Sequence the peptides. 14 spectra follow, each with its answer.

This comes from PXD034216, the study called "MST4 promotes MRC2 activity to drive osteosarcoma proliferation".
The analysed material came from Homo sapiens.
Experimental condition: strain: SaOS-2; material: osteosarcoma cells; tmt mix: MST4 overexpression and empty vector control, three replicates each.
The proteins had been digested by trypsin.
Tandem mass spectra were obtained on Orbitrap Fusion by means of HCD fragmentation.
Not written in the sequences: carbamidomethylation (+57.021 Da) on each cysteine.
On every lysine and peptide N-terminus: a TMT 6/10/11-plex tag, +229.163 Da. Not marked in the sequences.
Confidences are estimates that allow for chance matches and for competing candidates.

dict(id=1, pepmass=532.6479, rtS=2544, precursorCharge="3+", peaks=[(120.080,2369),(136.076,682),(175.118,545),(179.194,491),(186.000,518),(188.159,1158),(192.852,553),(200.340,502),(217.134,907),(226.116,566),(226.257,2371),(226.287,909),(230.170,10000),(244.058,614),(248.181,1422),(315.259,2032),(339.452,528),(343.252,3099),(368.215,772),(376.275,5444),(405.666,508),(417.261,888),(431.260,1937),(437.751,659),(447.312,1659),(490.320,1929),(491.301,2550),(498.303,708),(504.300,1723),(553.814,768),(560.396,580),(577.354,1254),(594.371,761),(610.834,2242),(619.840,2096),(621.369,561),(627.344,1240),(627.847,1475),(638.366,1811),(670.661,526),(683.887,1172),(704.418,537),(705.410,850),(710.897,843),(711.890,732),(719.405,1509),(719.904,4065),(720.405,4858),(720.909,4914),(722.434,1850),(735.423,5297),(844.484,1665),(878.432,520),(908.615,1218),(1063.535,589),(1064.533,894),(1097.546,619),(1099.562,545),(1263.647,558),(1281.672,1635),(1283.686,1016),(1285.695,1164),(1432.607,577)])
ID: IFSQRPFDK
P(correct): 99%
Other possibilities: nothing close
What each peak is: 120.080 (F immonium); 230.170 (tag ion); 315.259 (a(1)); 343.252 (b(1)); 368.215 (y(4)++); 376.275 (y(1)); 431.260 (b(5)++); 437.751 (y(5)-NH3++); 490.320 (b(2)); 491.301 (y(2)); 553.814 (y(7)++); 577.354 (b(3)); 610.834 (b(8)++); 627.344 (y(8)++); 627.847 (y(8)++ isotope); 638.366 (y(3)); 705.410 (b(4)); 735.423 (y(4)); 844.484 (b(5)-NH3)

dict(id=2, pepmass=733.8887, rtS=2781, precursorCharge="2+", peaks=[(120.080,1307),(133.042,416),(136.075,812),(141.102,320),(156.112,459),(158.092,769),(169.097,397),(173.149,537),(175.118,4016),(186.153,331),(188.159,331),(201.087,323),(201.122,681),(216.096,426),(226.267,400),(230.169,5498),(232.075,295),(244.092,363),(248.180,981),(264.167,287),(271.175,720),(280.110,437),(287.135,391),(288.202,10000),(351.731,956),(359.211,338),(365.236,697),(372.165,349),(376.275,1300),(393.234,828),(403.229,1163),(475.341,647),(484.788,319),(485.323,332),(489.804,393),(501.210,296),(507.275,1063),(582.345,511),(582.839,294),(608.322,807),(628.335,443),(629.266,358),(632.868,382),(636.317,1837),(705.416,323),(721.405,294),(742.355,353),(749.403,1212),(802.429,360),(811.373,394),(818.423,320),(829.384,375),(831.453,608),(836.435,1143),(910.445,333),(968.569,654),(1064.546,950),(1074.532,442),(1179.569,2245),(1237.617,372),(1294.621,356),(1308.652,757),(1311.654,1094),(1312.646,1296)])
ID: YNELSLDDIR
P(correct): 99%
Other possibilities: nothing close
What each peak is: 136.075 (Y immonium); 158.092 (y(1)-NH3); 175.118 (y(1)); 201.122 (int(LS)); 216.096 (int(NE-CO)); 230.169 (tag ion); 244.092 (int(NE)); 271.175 (y(2)-NH3); 288.202 (y(2)); 365.236 (a(1)); 393.234 (b(1)); 403.229 (y(3)); 507.275 (b(2)); 608.322 (a(3)); 636.317 (b(3)); 721.405 (a(4)); 749.403 (b(4)); 818.423 (b(5)-H2O); 831.453 (y(7)); 836.435 (b(5)); 1064.546 (b(7)); 1074.532 (y(9)); 1179.569 (b(8))

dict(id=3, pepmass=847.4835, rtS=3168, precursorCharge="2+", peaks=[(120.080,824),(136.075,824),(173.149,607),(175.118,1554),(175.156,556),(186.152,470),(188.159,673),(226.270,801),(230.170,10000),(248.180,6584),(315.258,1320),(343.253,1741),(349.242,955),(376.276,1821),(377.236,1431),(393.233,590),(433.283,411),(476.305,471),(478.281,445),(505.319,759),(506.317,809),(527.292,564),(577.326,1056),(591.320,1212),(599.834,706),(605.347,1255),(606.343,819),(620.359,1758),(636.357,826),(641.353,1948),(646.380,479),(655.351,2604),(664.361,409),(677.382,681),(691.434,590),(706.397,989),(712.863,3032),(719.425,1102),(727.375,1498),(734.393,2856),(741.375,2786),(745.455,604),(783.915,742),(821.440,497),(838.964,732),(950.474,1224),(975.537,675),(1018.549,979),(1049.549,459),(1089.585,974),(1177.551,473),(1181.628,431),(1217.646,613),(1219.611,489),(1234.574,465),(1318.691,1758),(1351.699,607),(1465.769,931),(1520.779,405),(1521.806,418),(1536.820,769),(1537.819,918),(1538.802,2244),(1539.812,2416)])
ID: IYNVEPLMEK
P(correct): 99%
Other possibilities: nothing close
What each peak is: 136.075 (Y immonium); 230.170 (tag ion); 315.258 (a(1)); 343.253 (b(1)); 376.276 (y(1)); 505.319 (y(2)); 506.317 (b(2)); 620.359 (b(3)); 636.357 (y(3)); 691.434 (a(4)); 719.425 (b(4)); 838.964 (precursor-NH3++); 975.537 (y(6)); 1318.691 (b(9)); 1351.699 (y(9))

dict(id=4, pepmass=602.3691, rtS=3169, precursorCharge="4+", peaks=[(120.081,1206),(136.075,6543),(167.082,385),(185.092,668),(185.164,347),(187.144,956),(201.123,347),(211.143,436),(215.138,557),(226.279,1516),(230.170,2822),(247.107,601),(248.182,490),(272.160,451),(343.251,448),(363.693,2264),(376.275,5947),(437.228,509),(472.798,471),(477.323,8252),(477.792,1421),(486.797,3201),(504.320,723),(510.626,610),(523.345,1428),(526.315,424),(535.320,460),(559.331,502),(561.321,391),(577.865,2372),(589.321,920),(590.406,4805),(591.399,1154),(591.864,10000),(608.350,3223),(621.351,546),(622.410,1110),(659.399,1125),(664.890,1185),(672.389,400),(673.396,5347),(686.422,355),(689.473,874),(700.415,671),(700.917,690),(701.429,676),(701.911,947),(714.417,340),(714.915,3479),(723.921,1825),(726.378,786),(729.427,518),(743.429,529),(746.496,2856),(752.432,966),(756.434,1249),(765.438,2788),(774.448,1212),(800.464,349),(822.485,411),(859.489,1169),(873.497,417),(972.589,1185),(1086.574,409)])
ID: KNPSSPLYTTLGVITK
P(correct): 99%
Other possibilities: nothing close
What each peak is: 136.075 (Y immonium); 167.082 (int(PS-H2O)); 185.092 (int(PS)); 187.144 (int(TL-CO)); 211.143 (int(PL)); 215.138 (int(TL)); 230.170 (tag ion); 272.160 (int(TLG)); 376.275 (y(1)); 477.323 (y(2)); 477.792 (b(5)-H2O++); 486.797 (b(5)++); 526.315 (b(6)-H2O++); 535.320 (b(6)++); 590.406 (y(3)); 591.864 (b(7)++); 673.396 (b(8)++); 689.473 (y(4)); 714.915 (b(9)-H2O++); 723.921 (b(9)++); 746.496 (y(5)); 765.438 (b(10)-H2O++); 774.448 (b(10)++); 859.489 (b(12)++); 972.589 (b(5))

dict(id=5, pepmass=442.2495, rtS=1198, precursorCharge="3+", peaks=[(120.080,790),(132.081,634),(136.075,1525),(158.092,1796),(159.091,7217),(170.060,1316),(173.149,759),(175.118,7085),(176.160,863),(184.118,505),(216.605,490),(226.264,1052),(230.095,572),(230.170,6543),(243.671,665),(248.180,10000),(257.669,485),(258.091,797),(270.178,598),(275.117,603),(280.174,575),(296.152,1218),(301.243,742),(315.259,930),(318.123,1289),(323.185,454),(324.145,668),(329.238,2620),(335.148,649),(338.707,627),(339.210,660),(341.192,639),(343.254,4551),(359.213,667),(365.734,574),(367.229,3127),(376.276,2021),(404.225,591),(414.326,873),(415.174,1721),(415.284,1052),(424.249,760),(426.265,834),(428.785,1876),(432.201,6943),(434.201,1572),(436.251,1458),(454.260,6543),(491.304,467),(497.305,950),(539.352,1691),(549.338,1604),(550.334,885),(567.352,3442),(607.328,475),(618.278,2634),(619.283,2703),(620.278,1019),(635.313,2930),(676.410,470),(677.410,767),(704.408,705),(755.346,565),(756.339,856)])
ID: RQMIYSAAR
P(correct): 90%
Other possibilities: nothing close
What each peak is: 136.075 (Y immonium); 158.092 (y(1)-NH3); 175.118 (y(1)); 230.170 (tag ion); 257.669 (b(2)++); 323.185 (b(3)++); 404.225 (y(4)); 436.251 (precursor-H2O+++); 497.305 (b(2)-NH3)

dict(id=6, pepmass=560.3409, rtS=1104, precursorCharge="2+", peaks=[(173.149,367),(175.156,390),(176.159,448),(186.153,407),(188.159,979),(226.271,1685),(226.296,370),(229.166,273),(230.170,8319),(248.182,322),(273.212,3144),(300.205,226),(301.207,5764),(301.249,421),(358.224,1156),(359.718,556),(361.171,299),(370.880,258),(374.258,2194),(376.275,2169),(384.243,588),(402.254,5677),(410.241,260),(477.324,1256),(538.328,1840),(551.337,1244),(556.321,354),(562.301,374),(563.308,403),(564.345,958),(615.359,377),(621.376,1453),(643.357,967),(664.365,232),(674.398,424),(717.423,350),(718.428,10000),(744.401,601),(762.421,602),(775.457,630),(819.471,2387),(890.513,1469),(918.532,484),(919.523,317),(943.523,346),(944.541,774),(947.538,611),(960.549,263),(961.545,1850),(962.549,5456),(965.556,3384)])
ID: ATPGSTK
P(correct): 99%
Other possibilities: nothing close
What each peak is: 230.170 (tag ion); 273.212 (a(1)); 301.207 (b(1)); 359.718 (y(5)++); 374.258 (a(2)); 376.275 (y(1)); 384.243 (b(2)-H2O); 402.254 (b(2)); 410.241 (y(6)++); 477.324 (y(2)); 551.337 (precursor-H2O++); 556.321 (b(4)); 621.376 (y(4)); 643.357 (b(5)); 718.428 (y(5)); 744.401 (b(6)); 819.471 (y(6))

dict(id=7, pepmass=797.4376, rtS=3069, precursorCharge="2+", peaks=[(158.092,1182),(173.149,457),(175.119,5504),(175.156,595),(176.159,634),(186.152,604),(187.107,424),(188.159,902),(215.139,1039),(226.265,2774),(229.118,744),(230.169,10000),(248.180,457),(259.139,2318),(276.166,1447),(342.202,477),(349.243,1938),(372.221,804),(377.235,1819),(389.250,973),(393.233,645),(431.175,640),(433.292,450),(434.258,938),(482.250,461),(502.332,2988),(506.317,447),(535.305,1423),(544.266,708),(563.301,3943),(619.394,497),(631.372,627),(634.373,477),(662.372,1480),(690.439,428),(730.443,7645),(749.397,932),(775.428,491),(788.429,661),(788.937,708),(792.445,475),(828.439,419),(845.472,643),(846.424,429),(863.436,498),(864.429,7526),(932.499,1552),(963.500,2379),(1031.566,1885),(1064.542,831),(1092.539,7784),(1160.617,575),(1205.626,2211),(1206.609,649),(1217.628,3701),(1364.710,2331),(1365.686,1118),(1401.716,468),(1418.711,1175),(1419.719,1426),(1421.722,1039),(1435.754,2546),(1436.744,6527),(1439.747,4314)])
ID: FGEVSDVEIITR
P(correct): 99%
Other possibilities: nothing close
What each peak is: 158.092 (y(1)-NH3); 175.119 (y(1)); 187.107 (int(VS)); 215.139 (int(IT)); 229.118 (int(EV)); 230.169 (tag ion); 259.139 (y(2)-NH3); 276.166 (y(2)); 342.202 (int(VEI)); 349.243 (a(1)); 372.221 (y(3)-NH3); 377.235 (b(1)); 389.250 (y(3)); 431.175 (int(EVSD)); 434.258 (b(2)); 502.332 (y(4)); 535.305 (a(3)); 563.301 (b(3)); 631.372 (y(5)); 634.373 (a(4)); 662.372 (b(4)); 730.443 (y(6)); 749.397 (b(5)); 788.429 (precursor-H2O++); 788.937 (precursor-NH3++); 828.439 (y(7)-NH3); 845.472 (y(7)); 846.424 (b(6)-H2O); 864.429 (b(6)); 932.499 (y(8)); 963.500 (b(7)); 1031.566 (y(9)); 1064.542 (a(8)); 1092.539 (b(8)); 1160.617 (y(10)); 1205.626 (b(9)); 1217.628 (y(11))

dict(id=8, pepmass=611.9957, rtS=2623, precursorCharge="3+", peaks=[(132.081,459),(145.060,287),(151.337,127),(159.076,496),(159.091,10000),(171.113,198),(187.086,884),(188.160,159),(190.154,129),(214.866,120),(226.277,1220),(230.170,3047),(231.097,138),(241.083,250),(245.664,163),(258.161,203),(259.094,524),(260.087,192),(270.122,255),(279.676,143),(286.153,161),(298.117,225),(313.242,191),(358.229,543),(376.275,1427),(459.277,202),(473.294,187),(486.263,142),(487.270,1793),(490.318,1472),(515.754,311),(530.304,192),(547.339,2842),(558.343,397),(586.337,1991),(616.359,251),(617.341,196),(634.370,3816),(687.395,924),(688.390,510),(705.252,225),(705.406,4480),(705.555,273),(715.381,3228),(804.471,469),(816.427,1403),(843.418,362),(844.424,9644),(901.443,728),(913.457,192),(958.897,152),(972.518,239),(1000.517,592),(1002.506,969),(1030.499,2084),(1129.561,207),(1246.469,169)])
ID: QEVEEWVASGNK
P(correct): 99%
Other possibilities: nothing close
What each peak is: 145.060 (int(SG)); 159.076 (int(AS)); 159.091 (W immonium); 171.113 (int(VA)); 230.170 (tag ion); 231.097 (int(EE-CO)); 241.083 (int(EE-H2O)); 245.664 (y(2)++); 258.161 (int(WV-CO)); 259.094 (int(EE)); 286.153 (int(WV)); 358.229 (b(1)); 376.275 (y(1)); 459.277 (a(2)); 473.294 (y(2)-NH3); 487.270 (b(2)); 490.318 (y(2)); 547.339 (y(3)); 558.343 (a(3)); 586.337 (b(3)); 616.359 (y(4)-H2O); 617.341 (y(4)-NH3); 634.370 (y(4)); 687.395 (y(5)-H2O); 705.406 (y(5)); 715.381 (b(4)); 804.471 (y(6)); 816.427 (a(5)); 844.424 (b(5)); 1002.506 (a(6)); 1030.499 (b(6)); 1129.561 (b(7))

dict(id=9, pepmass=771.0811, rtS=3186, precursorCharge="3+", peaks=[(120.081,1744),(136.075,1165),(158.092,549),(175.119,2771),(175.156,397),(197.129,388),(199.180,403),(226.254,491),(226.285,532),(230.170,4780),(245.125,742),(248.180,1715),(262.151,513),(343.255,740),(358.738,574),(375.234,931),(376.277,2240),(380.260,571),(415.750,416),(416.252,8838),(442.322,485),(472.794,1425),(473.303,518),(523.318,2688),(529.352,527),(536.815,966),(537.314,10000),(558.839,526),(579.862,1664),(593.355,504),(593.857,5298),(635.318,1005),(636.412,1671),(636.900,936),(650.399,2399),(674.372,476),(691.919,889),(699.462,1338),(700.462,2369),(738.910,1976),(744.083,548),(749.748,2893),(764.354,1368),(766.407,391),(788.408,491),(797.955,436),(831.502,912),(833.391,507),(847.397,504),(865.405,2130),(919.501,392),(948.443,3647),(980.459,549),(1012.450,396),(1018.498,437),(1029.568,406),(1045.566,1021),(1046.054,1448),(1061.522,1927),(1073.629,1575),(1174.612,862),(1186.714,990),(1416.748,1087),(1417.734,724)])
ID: KEDLELIM(ox)TEMEISR
P(correct): 99%
Other possibilities: nothing close
What each peak is: 158.092 (y(1)-NH3); 175.119 (y(1)); 230.170 (tag ion); 245.125 (y(2)-NH3); 262.151 (y(2)); 358.738 (b(2)++); 375.234 (y(3)); 416.252 (b(3)++); 472.794 (b(4)++); 537.314 (b(5)++); 593.857 (b(6)++); 635.318 (y(5)); 650.399 (b(7)++); 749.748 (precursor-CH4SO+++); 764.354 (y(6)); 831.502 (b(3)); 847.397 (y(7)-H2O); 865.405 (y(7)); 948.443 (y(8)-CH4SO); 1012.450 (y(8)); 1061.522 (y(9)-CH4SO); 1073.629 (b(5)); 1174.612 (y(10)-CH4SO); 1186.714 (b(6)); 1416.748 (y(12)-CH4SO)

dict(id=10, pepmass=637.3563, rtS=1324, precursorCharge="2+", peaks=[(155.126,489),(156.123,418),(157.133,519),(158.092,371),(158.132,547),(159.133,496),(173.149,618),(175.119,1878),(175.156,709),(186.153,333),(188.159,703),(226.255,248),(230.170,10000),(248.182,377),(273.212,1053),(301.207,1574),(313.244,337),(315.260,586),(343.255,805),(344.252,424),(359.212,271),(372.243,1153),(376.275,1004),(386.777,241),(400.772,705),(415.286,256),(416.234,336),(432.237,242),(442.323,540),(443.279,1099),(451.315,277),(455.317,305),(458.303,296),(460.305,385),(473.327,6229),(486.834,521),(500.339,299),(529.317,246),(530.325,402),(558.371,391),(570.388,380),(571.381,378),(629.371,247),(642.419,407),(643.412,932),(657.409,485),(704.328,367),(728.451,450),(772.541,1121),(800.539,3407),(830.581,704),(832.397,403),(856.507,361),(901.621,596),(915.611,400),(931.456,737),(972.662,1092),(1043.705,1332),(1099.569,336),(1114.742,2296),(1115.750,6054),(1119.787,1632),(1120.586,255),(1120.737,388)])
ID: LVQSAQNER
P(correct): 90%
Other possibilities: nothing close
What each peak is: 158.092 (y(1)-NH3); 175.119 (y(1)); 230.170 (tag ion); 315.260 (a(1)); 343.255 (b(1)); 442.323 (b(2)); 570.388 (b(3)); 657.409 (b(4)); 704.328 (y(6)); 728.451 (b(5)); 832.397 (y(7)); 856.507 (b(6)); 931.456 (y(8))

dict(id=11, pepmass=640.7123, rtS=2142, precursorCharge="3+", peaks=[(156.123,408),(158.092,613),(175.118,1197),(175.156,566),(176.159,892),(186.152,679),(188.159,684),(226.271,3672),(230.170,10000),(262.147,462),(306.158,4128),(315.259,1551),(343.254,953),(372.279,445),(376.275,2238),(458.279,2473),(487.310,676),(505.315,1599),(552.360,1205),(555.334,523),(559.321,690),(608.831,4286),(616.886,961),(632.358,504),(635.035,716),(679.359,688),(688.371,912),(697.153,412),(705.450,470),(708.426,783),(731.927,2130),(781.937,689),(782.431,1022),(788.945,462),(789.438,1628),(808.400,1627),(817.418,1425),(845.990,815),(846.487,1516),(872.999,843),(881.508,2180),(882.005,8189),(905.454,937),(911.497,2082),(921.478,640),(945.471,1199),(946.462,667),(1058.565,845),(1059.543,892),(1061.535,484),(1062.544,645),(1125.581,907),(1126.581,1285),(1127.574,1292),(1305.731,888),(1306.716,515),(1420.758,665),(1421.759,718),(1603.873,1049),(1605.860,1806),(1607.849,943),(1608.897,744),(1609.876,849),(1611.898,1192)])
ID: LDTEEQLKEK
P(correct): 99%
Other possibilities: nothing close
What each peak is: 230.170 (tag ion); 315.259 (a(1)); 343.254 (b(1)); 376.275 (y(1)); 458.279 (b(2)); 487.310 (y(2)-H2O); 505.315 (y(2)); 552.360 (y(5)++); 559.321 (b(3)); 616.886 (y(6)++); 635.035 (precursor-NH3+++); 688.371 (b(4)); 731.927 (y(8)++); 789.438 (y(9)++); 817.418 (b(5)); 945.471 (b(6)); 1058.565 (b(7))

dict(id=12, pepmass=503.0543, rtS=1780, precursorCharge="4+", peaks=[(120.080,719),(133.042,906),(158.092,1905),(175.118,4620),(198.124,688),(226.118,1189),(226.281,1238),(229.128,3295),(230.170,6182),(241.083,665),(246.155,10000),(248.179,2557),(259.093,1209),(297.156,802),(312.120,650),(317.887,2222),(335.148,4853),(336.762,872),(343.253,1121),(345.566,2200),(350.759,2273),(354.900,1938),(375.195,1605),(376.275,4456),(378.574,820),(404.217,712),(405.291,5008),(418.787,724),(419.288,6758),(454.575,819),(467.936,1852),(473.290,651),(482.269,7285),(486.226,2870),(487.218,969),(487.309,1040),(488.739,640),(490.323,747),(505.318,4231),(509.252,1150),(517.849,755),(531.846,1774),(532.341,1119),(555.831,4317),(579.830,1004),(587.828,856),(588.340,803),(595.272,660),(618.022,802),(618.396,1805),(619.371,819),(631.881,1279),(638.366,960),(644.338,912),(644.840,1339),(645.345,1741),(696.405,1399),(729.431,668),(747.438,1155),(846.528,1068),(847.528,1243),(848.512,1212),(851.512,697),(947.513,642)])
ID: LKHPQAEEIEK
P(correct): 99%
Other possibilities: nothing close
What each peak is: 230.170 (tag ion); 297.156 (int(PQA)); 343.253 (b(1)); 350.759 (b(2)++); 354.900 (b(5)+++); 376.275 (y(1)); 378.574 (b(6)+++); 419.288 (b(3)++); 487.309 (y(2)-H2O); 505.318 (y(2)); 531.846 (b(5)++); 618.396 (y(3)); 631.881 (b(7)++); 696.405 (b(8)++); 729.431 (y(4)-H2O); 747.438 (y(4)); 947.513 (y(6))

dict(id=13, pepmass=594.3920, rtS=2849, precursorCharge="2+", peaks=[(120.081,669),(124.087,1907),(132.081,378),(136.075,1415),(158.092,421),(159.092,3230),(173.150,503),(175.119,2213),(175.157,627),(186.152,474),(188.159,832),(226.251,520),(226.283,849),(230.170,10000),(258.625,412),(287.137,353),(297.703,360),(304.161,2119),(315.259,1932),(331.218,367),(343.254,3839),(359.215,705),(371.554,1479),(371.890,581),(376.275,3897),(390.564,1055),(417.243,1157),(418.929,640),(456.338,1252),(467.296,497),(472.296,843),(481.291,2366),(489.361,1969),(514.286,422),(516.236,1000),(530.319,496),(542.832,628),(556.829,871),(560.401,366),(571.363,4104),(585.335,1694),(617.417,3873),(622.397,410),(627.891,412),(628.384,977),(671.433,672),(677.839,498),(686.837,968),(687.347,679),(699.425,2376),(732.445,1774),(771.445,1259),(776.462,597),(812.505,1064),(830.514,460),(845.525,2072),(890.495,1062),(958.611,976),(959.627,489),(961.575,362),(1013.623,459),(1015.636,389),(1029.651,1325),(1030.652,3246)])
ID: LLDGALK
P(correct): 99%
Other possibilities: nothing close
What each peak is: 230.170 (tag ion); 315.259 (a(1)); 343.254 (b(1)); 376.275 (y(1)); 456.338 (b(2)); 489.361 (y(2)); 560.401 (y(3)); 571.363 (b(3)); 617.417 (y(4)); 628.384 (b(4)); 671.433 (a(5)); 699.425 (b(5)); 732.445 (y(5)); 812.505 (b(6)); 845.525 (y(6))

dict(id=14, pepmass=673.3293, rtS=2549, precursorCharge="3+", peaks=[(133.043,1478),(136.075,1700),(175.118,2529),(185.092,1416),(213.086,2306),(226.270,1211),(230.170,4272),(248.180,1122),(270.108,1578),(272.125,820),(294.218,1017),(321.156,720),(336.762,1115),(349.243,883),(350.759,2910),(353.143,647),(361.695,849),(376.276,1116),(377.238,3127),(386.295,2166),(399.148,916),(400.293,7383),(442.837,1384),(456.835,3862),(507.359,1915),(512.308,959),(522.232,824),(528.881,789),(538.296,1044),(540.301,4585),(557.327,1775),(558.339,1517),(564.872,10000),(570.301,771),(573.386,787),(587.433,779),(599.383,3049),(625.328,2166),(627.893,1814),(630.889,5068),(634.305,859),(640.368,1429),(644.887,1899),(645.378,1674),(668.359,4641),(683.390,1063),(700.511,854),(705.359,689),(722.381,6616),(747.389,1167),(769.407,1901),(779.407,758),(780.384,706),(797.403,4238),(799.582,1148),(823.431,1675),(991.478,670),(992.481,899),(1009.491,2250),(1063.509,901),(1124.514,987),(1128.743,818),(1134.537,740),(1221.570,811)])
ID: FYQEPNGETPSSLYR selected as M+1
P(correct): 90%
Other possibilities: nothing close
What each peak is: 136.075 (Y immonium); 175.118 (y(1)); 230.170 (tag ion); 272.125 (int(PSS)); 321.156 (y(2)-NH3); 349.243 (a(1)); 361.695 (y(6)++); 377.238 (b(1)); 512.308 (a(2)); 538.296 (y(4)); 540.301 (b(2)); 625.328 (y(5)); 640.368 (a(3)); 668.359 (b(3)); 705.359 (y(6)-NH3); 722.381 (y(6)); 769.407 (a(4)); 797.403 (b(4)); 823.431 (y(7)); 991.478 (b(6)-NH3); 992.481 (b(6)-NH3 isotope); 1009.491 (y(9))